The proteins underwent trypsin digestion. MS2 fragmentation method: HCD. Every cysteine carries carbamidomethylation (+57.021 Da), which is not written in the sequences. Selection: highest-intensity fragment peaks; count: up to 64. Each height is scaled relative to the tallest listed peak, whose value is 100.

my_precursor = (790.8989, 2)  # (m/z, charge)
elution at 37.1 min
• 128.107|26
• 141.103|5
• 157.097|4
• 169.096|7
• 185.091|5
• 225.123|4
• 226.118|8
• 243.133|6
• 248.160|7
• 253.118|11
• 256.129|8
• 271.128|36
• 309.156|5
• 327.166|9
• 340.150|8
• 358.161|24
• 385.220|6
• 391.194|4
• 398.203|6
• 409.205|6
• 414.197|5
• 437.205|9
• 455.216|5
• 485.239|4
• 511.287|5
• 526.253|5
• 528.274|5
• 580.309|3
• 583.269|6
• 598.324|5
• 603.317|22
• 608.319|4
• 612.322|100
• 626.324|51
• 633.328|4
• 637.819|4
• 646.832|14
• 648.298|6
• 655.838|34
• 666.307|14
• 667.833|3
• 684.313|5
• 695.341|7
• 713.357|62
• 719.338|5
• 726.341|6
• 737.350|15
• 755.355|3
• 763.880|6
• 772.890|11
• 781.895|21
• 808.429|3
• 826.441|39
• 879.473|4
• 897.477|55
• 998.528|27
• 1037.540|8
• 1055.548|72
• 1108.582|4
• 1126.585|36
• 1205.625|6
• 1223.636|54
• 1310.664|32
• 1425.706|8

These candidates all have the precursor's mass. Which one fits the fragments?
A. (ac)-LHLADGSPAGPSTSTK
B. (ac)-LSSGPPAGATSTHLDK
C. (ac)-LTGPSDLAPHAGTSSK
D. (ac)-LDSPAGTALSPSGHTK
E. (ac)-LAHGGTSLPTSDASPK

Best fit: D
Counting the matched b and y ions gives 3 for A, 4 for B, 2 for C, 22 for D and 2 for E.

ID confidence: high, 99%
Peak labels: {"128.107": "a1", "141.103": "PA-CO internal", "157.097": "SP-CO internal", "169.096": "PA internal", "185.091": "SP internal", "226.118": "PAG internal", "243.133": "a2", "248.160": "y2", "253.118": "b2-H2O", "256.129": "SPA internal", "271.128": "b2", "327.166": "PAGT internal", "340.150": "b3-H2O", "358.161": "b3", "385.220": "y3", "398.203": "PAGTA internal", "437.205": "b4-H2O", "455.216": "b4", "511.287": "PAGTAL internal", "526.253": "b5", "528.274": "y11++", "583.269": "b6", "603.317": "y13-H2O++", "608.319": "y6-H2O", "612.322": "y13++", "626.324": "y6", "646.832": "y14-H2O++", "655.838": "y14++", "666.307": "b7-H2O", "684.313": "b7", "695.341": "y7-H2O", "713.357": "y7", "737.350": "b8-H2O", "755.355": "b8", "781.895": "precursor-H2O++", "808.429": "y8-H2O", "826.441": "y8", "879.473": "y9-H2O", "897.477": "y9", "998.528": "y10", "1037.540": "y11-H2O", "1055.548": "y11", "1108.582": "y12-H2O", "1126.585": "y12", "1205.625": "y13-H2O", "1223.636": "y13", "1310.664": "y14", "1425.706": "y15"}